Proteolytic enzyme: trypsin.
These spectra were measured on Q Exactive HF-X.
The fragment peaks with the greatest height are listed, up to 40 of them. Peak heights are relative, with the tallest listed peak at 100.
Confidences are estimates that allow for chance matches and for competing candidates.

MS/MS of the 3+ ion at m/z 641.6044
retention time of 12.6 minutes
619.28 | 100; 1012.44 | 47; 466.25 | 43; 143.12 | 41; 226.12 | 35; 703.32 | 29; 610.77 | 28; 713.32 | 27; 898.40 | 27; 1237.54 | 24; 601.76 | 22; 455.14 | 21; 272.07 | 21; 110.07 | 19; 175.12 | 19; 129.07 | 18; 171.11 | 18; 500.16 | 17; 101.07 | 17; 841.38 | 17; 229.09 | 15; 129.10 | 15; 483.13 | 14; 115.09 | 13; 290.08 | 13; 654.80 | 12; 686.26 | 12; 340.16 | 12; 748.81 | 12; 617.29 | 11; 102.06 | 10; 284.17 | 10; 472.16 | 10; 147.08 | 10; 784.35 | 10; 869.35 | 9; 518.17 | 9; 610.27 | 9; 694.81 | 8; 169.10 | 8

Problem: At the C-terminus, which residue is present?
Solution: R (arginine).

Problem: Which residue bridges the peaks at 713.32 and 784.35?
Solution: The observed gap, 71.03, agrees with the residue mass of alanine (A), 71.04.

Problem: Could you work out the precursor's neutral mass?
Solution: A neutral mass of 1921.791 Da follows from (m/z − 1.00728) × 3.

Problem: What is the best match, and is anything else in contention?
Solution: EC(+57.02)NNPAPQNGGASC(+57.02)PGHR
Posterior probability: 99%

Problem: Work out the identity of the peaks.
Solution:
101.07 → Q immonium
102.06 → a1
110.07 → H immonium
129.07 → internal-GA
169.10 → internal-PA
175.12 → y1
226.12 → internal-PQ
229.09 → internal-NN
272.07 → b2-H2O
290.08 → b2
340.16 → internal-PQN
466.25 → y4
500.16 → b4-H2O
518.17 → b4
610.27 → y12-H2O++
610.77 → y12-NH3++
619.28 → y12++
654.80 → y13++
686.26 → b6
694.81 → y14-NH3++
703.32 → y14++
713.32 → y6
784.35 → y7
841.38 → y8
898.40 → y9
1012.44 → y10
1237.54 → y12

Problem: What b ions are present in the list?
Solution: b2, b4 and b6.

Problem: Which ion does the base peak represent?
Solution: Ion: y12++. m/z: 619.28. Corresponds to the last 12 residues (PQNGGASCPGHR), charge 2+.

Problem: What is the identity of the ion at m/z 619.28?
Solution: At m/z 619.28 the ion is y12++, which denotes the last 12 residues (PQNGGASCPGHR), charge 2+.